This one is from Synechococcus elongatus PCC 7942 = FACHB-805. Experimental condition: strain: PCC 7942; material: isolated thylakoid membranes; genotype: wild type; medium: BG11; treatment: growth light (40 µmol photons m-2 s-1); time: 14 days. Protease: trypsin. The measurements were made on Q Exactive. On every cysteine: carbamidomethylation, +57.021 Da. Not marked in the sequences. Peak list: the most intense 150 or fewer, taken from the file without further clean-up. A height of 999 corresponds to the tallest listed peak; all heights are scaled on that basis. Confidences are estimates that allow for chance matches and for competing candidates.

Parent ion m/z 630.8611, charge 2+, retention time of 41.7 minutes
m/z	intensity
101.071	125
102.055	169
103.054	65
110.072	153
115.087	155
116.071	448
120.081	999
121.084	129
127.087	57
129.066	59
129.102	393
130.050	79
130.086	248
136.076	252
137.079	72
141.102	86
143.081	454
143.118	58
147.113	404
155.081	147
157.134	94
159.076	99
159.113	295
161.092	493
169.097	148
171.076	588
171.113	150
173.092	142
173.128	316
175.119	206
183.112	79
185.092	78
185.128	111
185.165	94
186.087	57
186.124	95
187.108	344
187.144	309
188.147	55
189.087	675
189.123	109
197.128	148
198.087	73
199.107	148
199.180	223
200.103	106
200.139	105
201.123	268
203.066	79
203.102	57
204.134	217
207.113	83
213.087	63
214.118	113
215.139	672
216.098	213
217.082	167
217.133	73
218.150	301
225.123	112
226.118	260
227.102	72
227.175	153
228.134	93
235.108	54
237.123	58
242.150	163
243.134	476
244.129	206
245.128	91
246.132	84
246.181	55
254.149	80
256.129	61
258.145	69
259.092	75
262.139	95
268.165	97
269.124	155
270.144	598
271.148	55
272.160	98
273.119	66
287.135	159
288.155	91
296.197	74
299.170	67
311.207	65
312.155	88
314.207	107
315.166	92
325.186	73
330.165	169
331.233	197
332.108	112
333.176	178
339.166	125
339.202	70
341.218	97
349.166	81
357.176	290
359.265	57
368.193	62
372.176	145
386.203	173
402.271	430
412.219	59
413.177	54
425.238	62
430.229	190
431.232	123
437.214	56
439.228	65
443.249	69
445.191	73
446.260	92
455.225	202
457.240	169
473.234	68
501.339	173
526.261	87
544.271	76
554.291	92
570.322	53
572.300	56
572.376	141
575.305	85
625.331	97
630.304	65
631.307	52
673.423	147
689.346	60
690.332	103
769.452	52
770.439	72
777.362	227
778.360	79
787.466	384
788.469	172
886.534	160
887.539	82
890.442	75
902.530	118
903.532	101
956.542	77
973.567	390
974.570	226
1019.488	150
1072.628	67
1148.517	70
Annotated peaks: 147.113 y1 +K, 218.150 y2 +A, 331.233 y3 +L, 402.271 y4 +A, 501.339 y5 +V, 572.376 y6 +A, 673.423 y7 +T, 787.466 y8 +N, 886.534 y9 +V, 973.567 y10 +S, 1072.628 y11 +V, 189.087 b2 +ST, 288.155 b3 +V, 689.346 b7, 129.102 y1-H2O, 130.086 y1-NH3, 200.139 y2-H2O, 201.123 y2-NH3, 314.207 y3-NH3, 769.452 y8-H2O, 770.439 y8-NH3, 956.542 y10-NH3, 171.076 b2-H2O, 270.144 b3-H2O, 357.176 b4-H2O, 161.092 a2, 242.150 internal-AVA, 254.149 internal-TAV-H2O, 269.124 internal-NTA-H2O, 272.160 internal-TAV, 287.135 internal-NTA, 315.166 internal-VNT, 386.203 internal-VNTA, 271.148 b3-H2O isotope, 788.469 y8 isotope, 887.539 y9 isotope, 974.570 y10 isotope
What it could be:
#1 STVSVNTAVALAK, probability 99%
Modifications: none
Calculated mass: 1259.7085 Da
Error: -0.7 ppm
Share of listed intensity explained: 35%
From protein: Iron-sulfur cluster carrier protein (Synpcc7942_1105, Q31P84)
Protein positions: 113-125
Organism: Synechococcus elongatus